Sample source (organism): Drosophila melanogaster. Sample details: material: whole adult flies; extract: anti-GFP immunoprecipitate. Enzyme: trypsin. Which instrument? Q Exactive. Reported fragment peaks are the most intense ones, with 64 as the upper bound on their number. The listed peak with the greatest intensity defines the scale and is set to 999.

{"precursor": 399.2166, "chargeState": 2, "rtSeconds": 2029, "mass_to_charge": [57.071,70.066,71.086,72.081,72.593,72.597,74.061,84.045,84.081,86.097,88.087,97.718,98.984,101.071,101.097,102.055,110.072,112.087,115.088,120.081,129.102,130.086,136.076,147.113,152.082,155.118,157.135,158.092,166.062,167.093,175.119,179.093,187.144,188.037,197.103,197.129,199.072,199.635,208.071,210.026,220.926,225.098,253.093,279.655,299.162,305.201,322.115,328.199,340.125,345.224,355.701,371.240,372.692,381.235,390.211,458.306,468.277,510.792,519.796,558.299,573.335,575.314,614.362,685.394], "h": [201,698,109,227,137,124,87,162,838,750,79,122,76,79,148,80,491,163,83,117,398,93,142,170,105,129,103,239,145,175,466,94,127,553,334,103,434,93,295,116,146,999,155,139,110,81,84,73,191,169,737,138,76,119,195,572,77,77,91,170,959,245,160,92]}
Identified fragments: 175.119 [y1 +R], 345.224 [y3 +GL], 458.306 [y4 +I], 573.335 [y5 +D], 355.701 [y6++ +H], 225.098 [b2 +SH], 340.125 [b3 +D], 158.092 [y1-NH3], 328.199 [y3-NH3], 322.115 [b3-H2O], 197.103 [a2], 390.211 [parent-H2O++], 253.093 [int. HD], 86.097 [immonium L/I], 110.072 [immonium H], 112.087 [immonium R-NH3]
Suggested sequence: SHDIGLR, probability 0.99
Mods: none
Theoretical neutral mass: 796.4192 Da
Explained intensity: 44%
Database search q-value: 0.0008
Order not fixed by the main ion series: G5-L6